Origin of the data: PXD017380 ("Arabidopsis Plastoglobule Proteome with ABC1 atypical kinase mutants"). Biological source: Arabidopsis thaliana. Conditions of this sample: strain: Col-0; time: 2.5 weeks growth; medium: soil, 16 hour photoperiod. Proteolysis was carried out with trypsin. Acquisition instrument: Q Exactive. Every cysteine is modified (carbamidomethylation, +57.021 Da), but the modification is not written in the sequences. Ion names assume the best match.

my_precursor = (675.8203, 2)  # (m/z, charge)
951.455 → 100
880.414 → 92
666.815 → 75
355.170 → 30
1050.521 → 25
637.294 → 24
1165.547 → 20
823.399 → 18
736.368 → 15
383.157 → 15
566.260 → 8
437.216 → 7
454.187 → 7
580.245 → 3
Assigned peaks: [(383.157, "b4-NH3"), (437.216, "y3"), (454.187, "b5-NH3"), (566.260, "y4"), (637.294, "y5"), (666.815, "p-H2O++"), (736.368, "y6"), (823.399, "y7"), (880.414, "y8"), (951.455, "y9"), (1050.521, "y10"), (1165.547, "y11")]
Possible sequences:
#1 QGDVAGSVAEFDR | secure
Modified residues: none; Chemical formula: C56H87N17O22; Share of listed intensity explained: 92%; Bond coverage: 9 of 12; Order taken from the database: Q1-G2, F11-R13